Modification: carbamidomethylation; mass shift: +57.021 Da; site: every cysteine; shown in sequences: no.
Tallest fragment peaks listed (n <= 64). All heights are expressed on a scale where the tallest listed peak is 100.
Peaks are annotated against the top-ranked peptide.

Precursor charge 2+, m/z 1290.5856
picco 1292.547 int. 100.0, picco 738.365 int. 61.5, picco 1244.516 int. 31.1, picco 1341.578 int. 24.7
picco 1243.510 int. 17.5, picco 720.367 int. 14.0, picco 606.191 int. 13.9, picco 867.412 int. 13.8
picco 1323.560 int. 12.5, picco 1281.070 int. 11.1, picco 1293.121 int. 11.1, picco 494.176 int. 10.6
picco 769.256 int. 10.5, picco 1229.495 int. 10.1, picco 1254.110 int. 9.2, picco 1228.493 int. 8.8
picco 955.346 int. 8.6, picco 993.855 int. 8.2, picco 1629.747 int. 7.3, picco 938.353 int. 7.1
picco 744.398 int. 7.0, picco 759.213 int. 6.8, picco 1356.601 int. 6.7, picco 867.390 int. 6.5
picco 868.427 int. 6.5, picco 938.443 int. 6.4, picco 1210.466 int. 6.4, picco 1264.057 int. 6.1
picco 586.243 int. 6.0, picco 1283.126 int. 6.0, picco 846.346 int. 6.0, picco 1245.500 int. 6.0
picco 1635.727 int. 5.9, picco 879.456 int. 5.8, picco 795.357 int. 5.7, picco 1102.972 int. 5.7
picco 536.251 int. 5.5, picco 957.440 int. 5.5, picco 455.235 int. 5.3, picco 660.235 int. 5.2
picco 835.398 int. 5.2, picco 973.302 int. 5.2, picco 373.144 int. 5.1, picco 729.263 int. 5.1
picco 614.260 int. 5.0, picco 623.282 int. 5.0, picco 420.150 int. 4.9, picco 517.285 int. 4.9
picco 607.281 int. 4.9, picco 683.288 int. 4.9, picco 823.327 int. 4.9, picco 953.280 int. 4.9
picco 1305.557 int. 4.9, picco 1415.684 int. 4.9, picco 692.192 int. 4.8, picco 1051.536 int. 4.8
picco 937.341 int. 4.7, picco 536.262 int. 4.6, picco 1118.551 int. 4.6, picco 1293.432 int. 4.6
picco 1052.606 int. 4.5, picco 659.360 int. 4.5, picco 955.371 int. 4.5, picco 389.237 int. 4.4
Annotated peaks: 389.237 -> y3+ +LEK | 879.456 -> y9+ | 1341.578 -> y13+ | 536.251 -> b4+ | 607.281 -> b5+ +A | 720.367 -> b6+ +L | 835.398 -> b7+ +D | 1323.560 -> y13-H2O+
Peptide: LCYVALDFEQEMAMAASSSSLEK (fairly confident, 90%)
Mods: only the fixed ones
Calculated mass: 2579.1594 Da
Intensity explained: 12%
Backbone bonds with an ion: 7 of 22
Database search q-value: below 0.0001
Protein: POTE ankyrin domain family member I (POTEI, P0CG38)
Location: 916-938
Organism: Homo sapiens
Measured neutral mass: 2579.157 Da

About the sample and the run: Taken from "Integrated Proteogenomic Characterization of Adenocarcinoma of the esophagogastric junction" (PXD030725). The sample is from Homo sapiens. Sample conditions: material: esophagogastric junction tissue. Proteins were subjected to digestion with trypsin. Spectrometer: autoflex.